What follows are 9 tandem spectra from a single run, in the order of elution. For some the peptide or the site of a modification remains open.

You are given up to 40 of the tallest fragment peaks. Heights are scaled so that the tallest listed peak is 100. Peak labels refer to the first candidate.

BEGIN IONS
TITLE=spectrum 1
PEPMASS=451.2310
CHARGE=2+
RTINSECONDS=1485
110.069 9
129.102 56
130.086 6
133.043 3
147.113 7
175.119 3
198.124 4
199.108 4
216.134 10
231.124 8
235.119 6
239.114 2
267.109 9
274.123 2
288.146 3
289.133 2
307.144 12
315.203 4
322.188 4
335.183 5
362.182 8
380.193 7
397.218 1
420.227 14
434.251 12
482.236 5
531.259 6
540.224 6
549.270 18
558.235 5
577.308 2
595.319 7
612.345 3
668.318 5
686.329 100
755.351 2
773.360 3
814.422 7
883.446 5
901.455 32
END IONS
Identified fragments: 147.113 -> y1, 307.144 -> y2, 420.227 -> y3, 549.270 -> y4, 686.329 -> y5, 814.422 -> y6, 216.134 -> b2, 482.236 -> b4, 595.319 -> b5, 755.351 -> b6, 129.102 -> y1-H2O, 130.086 -> y1-NH3, 289.133 -> y2-H2O, 531.259 -> y4-H2O, 668.318 -> y5-H2O, 198.124 -> b2-H2O, 199.108 -> b2-NH3, 335.183 -> b3-H2O, 577.308 -> b5-H2O, 901.455 -> precursor, 239.114 -> internal HE-CO, 267.109 -> internal HE, 274.123 -> internal LC(+57.02), 362.182 -> internal HEL-H2O, 380.193 -> internal HEL, 540.224 -> internal HELC(+57.02), 110.069 -> immonium H, 133.043 -> immonium C(cam)
Call: SKHELC(+57.02)K
Certainty: 99%
Calculated monoisotopic mass: 900.4487 Da
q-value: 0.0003

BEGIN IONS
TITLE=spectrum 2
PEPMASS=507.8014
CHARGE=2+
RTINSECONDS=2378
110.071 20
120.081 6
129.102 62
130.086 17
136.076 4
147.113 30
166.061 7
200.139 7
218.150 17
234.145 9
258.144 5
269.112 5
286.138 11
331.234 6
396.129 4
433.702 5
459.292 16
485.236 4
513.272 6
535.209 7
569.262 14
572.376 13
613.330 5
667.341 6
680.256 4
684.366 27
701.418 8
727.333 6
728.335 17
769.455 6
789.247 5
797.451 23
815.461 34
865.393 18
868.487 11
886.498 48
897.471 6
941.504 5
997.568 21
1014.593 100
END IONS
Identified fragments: 147.113 -> y1, 218.150 -> y2, 331.234 -> y3, 459.292 -> y5, 572.376 -> y6, 701.418 -> y7, 815.461 -> y8, 886.498 -> y9, 200.139 -> b2, 613.330 -> b6, 684.366 -> b7, 797.451 -> b8, 868.487 -> b9, 129.102 -> y1-H2O, 130.086 -> y1-NH3, 667.341 -> b7-NH3, 769.455 -> a8, 1014.593 -> precursor
Call: KANEIGALAK
Certainty: 99%
Calculated monoisotopic mass: 1013.5869 Da
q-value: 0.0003

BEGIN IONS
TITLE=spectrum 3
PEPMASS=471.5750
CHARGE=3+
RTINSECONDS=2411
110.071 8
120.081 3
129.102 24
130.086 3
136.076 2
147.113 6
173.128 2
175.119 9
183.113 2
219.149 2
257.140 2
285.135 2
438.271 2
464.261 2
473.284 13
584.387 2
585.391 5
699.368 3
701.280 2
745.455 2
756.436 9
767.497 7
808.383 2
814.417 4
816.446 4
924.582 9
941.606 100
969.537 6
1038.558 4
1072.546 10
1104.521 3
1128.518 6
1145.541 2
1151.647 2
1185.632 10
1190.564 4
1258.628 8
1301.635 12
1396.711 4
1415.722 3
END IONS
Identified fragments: 147.113 -> y1, 438.271 -> y3, 129.102 -> y1-H2O, 130.086 -> y1-NH3, 136.076 -> immonium Y
Call: LNQETM(+15.99)ELYKK
Certainty: 60%

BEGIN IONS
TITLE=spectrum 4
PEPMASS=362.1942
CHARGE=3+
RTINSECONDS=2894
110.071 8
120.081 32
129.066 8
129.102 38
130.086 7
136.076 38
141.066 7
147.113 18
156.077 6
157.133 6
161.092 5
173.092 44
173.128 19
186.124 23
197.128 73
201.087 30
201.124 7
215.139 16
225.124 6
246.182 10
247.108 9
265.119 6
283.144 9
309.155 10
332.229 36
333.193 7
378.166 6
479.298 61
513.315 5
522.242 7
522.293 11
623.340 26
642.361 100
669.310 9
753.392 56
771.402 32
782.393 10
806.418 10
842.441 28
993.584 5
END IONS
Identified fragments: 147.113 -> y1, 332.229 -> y3, 479.298 -> y4, 642.361 -> y5, 771.402 -> y6, 842.441 -> y7, 129.102 -> y1-H2O, 130.086 -> y1-NH3, 753.392 -> y6-H2O, 225.124 -> b2-H2O, 215.139 -> a2, 173.092 -> internal AE-CO, 186.124 -> internal GK, 201.087 -> internal AE, 333.193 -> internal FGK, 120.081 -> immonium F, 136.076 -> immonium Y
Call: ELAEYFGKK
Certainty: 99%
Calculated monoisotopic mass: 1083.5601 Da
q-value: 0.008

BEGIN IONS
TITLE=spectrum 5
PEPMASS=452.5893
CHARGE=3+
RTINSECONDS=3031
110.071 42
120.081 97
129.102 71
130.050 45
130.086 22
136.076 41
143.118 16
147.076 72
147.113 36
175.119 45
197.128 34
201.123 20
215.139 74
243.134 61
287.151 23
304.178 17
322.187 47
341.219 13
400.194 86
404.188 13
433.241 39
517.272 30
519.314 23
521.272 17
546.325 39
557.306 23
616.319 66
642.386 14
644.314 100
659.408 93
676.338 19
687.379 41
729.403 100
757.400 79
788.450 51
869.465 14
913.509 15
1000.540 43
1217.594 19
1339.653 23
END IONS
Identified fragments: 147.113 -> y1, 341.219 -> y3, 913.509 -> y8, 1000.540 -> y9, 243.134 -> b2, 129.102 -> y1-H2O, 130.086 -> y1-NH3, 215.139 -> a2
Call: EILSSLDRTPPK
Certainty: 90%
Calculated monoisotopic mass: 1354.7456 Da
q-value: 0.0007

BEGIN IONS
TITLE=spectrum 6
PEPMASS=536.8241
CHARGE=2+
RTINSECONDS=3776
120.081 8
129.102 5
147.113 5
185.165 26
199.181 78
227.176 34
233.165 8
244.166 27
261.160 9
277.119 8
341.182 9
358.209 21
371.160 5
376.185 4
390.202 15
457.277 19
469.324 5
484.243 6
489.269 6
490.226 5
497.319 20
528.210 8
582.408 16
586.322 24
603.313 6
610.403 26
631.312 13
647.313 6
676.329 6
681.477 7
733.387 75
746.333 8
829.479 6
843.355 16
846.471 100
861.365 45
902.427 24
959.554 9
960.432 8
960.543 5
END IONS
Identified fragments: 147.113 -> y1, 244.166 -> y2, 358.209 -> y3, 457.277 -> y4, 586.322 -> y5, 733.387 -> y6, 846.471 -> y7, 959.554 -> y8, 227.176 -> b2, 829.479 -> b7, 129.102 -> y1-H2O, 341.182 -> y3-NH3, 199.181 -> a2, 233.165 -> internal IF-CO, 261.160 -> internal IF, 277.119 -> internal FE, 376.185 -> internal FEV, 390.202 -> internal IFE, 489.269 -> internal IFEV, 490.226 -> internal FEVN, 120.081 -> immonium F
Call: IIIFEVNPK
Certainty: 99%
Calculated monoisotopic mass: 1071.6328 Da
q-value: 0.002
Probable co-eluting peptide: RGIAVIVPEWDVEK, charge 3, m/z 537.63; its peaks: 497.319 -> b5, 610.403 -> b6, 676.329 -> y5, 902.427 -> y7

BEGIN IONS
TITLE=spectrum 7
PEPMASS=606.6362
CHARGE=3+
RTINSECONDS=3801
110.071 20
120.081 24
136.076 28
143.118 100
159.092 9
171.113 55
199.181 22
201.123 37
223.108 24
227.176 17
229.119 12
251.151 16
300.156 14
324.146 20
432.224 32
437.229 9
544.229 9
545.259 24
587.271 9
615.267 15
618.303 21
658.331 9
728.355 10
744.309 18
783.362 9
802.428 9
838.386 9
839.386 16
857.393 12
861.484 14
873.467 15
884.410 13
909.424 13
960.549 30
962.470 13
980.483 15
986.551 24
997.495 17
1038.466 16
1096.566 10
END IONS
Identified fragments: 783.362 -> y7, 884.410 -> y8, 997.495 -> y9, 1096.566 -> y10, 229.119 -> b2, 201.123 -> a2, 110.071 -> immonium H, 120.081 -> immonium F
Call: DLTSSFAVITGHEDPTK
Certainty: 90%
Calculated monoisotopic mass: 1816.8843 Da
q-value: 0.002

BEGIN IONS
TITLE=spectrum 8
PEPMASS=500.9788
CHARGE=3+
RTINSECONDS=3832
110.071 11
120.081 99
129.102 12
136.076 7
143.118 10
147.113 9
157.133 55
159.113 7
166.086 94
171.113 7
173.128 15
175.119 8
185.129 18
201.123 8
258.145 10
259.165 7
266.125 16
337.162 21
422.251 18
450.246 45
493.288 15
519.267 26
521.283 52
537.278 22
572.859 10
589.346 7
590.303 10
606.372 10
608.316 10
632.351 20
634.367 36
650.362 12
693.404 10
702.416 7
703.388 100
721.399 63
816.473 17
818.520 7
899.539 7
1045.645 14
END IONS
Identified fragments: 147.113 -> y1, 818.520 -> y7, 1045.645 -> y10, 572.859 -> y11^2+, 258.145 -> b3, 129.102 -> y1-H2O, 702.416 -> y6-NH3, 159.113 -> a2
Call: VSAVVGGLVKTIMVK
Certainty: 90%
Calculated monoisotopic mass: 1499.9109 Da
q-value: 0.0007

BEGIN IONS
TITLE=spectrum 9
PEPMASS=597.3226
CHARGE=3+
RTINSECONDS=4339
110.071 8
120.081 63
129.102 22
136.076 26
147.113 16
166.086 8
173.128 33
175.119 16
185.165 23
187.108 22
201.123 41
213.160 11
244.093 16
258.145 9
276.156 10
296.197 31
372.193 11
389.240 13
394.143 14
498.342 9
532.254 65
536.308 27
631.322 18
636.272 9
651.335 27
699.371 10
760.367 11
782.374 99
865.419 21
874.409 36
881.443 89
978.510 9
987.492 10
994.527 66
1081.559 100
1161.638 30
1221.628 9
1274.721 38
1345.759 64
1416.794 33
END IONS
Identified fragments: 147.113 -> y1, 699.371 -> y5, 372.193 -> b3, 865.419 -> b8, 978.510 -> b9, 129.102 -> y1-H2O, 110.071 -> immonium H, 120.081 -> immonium F, 136.076 -> immonium Y
Call: KDQHGIADLIEFLYK
Certainty: 90%
Calculated monoisotopic mass: 1788.9410 Da
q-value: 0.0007
Probable co-eluting peptide: ISLVMDFLEK, charge 2, m/z 597.83; its peaks: 201.123 -> b2, 276.156 -> y2, 389.240 -> y3, 536.308 -> y4, 651.335 -> y5, 782.374 -> y6, 881.443 -> y7, 994.527 -> y8, 1081.559 -> y9

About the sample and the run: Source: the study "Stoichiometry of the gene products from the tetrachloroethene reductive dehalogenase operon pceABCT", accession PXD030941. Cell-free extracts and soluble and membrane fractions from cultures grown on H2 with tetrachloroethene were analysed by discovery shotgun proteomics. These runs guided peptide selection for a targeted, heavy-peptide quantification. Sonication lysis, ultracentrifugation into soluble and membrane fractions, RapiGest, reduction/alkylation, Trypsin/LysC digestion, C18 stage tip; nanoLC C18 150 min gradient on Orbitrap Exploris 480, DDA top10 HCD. Digestion of the proteins employed trypsin. The instrument in this experiment was Orbitrap Exploris 480.